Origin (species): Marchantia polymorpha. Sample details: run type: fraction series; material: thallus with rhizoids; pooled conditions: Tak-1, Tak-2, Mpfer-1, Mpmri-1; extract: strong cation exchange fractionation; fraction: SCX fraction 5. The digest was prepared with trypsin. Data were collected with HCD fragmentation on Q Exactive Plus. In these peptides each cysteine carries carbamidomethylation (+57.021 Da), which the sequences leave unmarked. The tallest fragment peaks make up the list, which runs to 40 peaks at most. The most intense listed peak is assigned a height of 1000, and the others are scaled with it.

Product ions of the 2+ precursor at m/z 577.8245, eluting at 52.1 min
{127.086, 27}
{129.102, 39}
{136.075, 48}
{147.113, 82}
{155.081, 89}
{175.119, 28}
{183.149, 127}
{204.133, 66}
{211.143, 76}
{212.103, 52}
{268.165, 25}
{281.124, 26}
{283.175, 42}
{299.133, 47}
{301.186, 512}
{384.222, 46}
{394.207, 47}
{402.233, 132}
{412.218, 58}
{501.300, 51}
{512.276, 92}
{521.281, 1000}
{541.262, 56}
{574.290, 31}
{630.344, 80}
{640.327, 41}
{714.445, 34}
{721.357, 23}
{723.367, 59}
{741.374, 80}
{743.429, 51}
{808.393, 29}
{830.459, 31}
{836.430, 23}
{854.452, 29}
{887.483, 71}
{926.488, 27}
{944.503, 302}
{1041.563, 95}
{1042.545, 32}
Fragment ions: 147.113: y1, 204.133: y2, 301.186: y3, 402.233: y4, 501.300: y5, 630.344: y6, 743.429: y7, 830.459: y8, 887.483: y9, 944.503: y10, 1041.563: y11, 521.281: y11++, 211.143: b2, 268.165: b3, 412.218: b5, 854.452: b9, 129.102: y1-H2O, 283.175: y3-H2O, 384.222: y4-H2O, 926.488: y10-H2O, 512.276: y11-H2O++, 394.207: b5-H2O, 183.149: a2, 127.086: int(PG-CO), 155.081: int(PG), 212.103: int(PGG), 299.133: int(PGGS), 541.262: int(PGGSIE)
Best candidate: LPGGSIEVTPGK
Match confidence: very strong, 99%
Next best: none in contention
Modifications: none
Monoisotopic mass: 1153.6343 Da
Precursor error: +0.1 ppm
Share of listed intensity explained: 88%
Backbone bonds with an ion: 11 of 11
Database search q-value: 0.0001
Observed mass: 1153.634 Da
Residues the ladder does not order: none